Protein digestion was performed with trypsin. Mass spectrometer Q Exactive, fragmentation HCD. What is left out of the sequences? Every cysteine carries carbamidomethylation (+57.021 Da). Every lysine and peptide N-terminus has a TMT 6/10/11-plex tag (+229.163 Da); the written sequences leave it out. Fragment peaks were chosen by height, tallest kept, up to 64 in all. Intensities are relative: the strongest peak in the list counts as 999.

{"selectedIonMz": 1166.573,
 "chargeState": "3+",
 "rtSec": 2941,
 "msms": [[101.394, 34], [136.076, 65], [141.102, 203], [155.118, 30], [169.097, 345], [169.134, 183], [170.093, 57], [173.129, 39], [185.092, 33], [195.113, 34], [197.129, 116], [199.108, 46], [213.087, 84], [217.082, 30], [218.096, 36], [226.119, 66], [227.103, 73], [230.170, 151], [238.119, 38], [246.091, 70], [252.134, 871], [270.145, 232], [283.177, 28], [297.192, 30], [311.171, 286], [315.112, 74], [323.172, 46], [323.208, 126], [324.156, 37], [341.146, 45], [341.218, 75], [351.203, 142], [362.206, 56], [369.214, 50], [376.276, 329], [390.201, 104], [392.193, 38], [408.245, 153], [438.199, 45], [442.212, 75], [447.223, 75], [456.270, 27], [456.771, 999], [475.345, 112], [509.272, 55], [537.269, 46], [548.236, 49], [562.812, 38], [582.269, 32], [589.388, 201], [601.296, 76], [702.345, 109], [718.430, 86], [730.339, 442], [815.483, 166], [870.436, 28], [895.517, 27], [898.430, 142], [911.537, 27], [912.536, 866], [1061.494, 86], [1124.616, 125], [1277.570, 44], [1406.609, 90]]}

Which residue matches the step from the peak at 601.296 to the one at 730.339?
Measured gap 129.043 versus residue mass 129.043: a match to glutamate (E).

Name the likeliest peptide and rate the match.
CGPGEPAYTDEPVNMSAPATVPDPPENVK
Reliability: 99%

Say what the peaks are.
Y immonium (136.076), internal-PA-CO (141.102), internal-PA (169.097), internal-PV-CO (169.134), internal-PD-CO (185.092), internal-PP (195.113), internal-PV (197.129), internal-EP-CO (199.108), internal-PD (213.087), internal-TD (217.082), internal-NM-CO (218.096), internal-EP (227.103), intact tag (230.170), internal-NM (246.091), internal-PAT-H2O (252.134), internal-PAT (270.145), internal-PVN (311.171), internal-PPE (324.156), internal-PEN (341.146), y4-NH3++ (351.203), a1+ (362.206), internal-PATV (369.214), y1+ (376.276), b1+ (390.201), y5++ (408.245), internal-PPEN (438.199), internal-PVNM (442.212), b2+ (447.223), y6++ (456.771), y2+ (475.345), internal-PPENV (537.269), internal-PAYTD (548.236), y8++ (562.812), y3+ (589.388), b4+ (601.296), a5+ (702.345), y4+ (718.430), b5+ (730.339), y5+ (815.483), a7+ (870.436), y6-NH3+ (895.517), b7+ (898.430), y6+ (912.536), b8+ (1061.494), y8+ (1124.616), b10+ (1277.570), b11+ (1406.609)